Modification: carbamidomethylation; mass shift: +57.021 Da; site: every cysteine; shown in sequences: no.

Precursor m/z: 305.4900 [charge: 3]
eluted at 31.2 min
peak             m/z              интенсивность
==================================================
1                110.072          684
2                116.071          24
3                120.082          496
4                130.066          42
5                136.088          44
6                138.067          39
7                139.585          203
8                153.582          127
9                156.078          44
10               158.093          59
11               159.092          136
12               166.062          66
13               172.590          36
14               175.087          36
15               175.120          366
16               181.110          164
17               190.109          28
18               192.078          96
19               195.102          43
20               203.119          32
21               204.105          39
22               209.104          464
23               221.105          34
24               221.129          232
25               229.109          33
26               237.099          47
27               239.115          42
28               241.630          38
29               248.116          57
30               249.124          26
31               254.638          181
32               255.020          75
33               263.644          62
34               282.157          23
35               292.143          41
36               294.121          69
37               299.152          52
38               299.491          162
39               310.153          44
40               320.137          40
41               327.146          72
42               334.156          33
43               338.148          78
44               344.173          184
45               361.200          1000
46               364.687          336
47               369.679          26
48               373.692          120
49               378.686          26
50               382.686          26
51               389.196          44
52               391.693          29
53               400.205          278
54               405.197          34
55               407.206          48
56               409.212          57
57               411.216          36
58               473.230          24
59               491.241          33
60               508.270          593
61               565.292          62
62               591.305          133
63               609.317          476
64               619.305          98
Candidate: PAHTFWR, fairly confident, 90%
Calculated mass: 913.4559 Da | Intensity explained: 80% | Cleavages seen: 6 of 6 | Source protein: E3 ubiquitin-protein ligase CBL-C (CBLC, Q9ULV8) | Position in protein: 155-161
Fragment annotation:
imm H: 110.072
imm F: 120.082
b3++: 153.582
y1-NH3: 158.093
imm W: 159.092
y2-NH3++: 172.590
y1: 175.120
internal-AH-CO: 181.110
b4-H2O++: 195.102
b4++: 204.105
internal-AH: 209.104
internal-HT-H2O: 221.105
internal-TF-CO: 221.129
internal-HT: 239.115
internal-TF: 249.124
y3++: 254.638
internal-AHT-H2O: 292.143
prec-H2O+++: 299.491
internal-AHT: 310.153
internal-FW: 334.156
y2-NH3: 344.173
y2: 361.200
y5-H2O++: 364.687
y5++: 373.692
b4-H2O: 389.196
y6-H2O++: 400.205
b4: 407.206
y6++: 409.212
y3-NH3: 491.241
y3: 508.270
y4-H2O: 591.305
y4: 609.317

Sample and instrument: Material from Homo sapiens was analysed. Spectra were acquired by HCD fragmentation.